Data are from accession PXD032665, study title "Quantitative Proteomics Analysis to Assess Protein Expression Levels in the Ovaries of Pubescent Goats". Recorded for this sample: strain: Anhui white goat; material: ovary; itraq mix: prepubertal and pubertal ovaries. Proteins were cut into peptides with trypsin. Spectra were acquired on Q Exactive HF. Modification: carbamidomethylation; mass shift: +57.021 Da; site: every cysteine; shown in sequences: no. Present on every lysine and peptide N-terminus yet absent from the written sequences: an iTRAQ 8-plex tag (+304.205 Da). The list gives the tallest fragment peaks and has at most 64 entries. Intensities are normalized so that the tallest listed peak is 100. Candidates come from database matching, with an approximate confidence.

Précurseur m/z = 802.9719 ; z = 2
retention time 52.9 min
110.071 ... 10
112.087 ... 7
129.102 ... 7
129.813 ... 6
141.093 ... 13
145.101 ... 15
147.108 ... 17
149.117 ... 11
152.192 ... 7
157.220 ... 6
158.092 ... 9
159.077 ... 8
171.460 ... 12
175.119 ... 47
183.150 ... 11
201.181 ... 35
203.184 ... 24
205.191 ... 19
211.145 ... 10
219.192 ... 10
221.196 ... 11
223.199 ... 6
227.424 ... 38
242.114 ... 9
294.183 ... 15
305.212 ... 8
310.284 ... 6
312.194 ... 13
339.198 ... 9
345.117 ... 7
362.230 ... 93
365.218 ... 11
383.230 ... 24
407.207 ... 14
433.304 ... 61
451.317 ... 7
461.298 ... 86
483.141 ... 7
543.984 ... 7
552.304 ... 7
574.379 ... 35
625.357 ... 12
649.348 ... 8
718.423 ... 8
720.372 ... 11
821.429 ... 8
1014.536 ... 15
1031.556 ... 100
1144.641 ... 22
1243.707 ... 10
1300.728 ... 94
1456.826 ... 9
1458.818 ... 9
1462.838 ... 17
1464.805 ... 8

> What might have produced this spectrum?
GVIPLTAIEMTR [99%]

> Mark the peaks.
112.087	Imm-R-NH3
158.092	y1-NH3
175.119	y1
183.150	internal IP-CO
211.145	internal IP
294.183	internal PLT-H2O
305.212	tag ion
312.194	internal PLT
362.230	b1
383.230	internal PLTA
407.207	y3
433.304	a2
461.298	b2
625.357	internal PLTAIE
720.372	y6
821.429	y7
1014.536	y9-NH3
1031.556	y9
1144.641	y10
1243.707	y11

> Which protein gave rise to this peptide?
ArfGAP with RhoGAP domain, ankyrin repeat and PH domain 3 (A0A8C2NRH0), residues 332 to 343; the same sequence is also encoded elsewhere (other genes: 7).

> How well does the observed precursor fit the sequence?
Theoretical m/z = 802.9710, thus error = +1.1 ppm.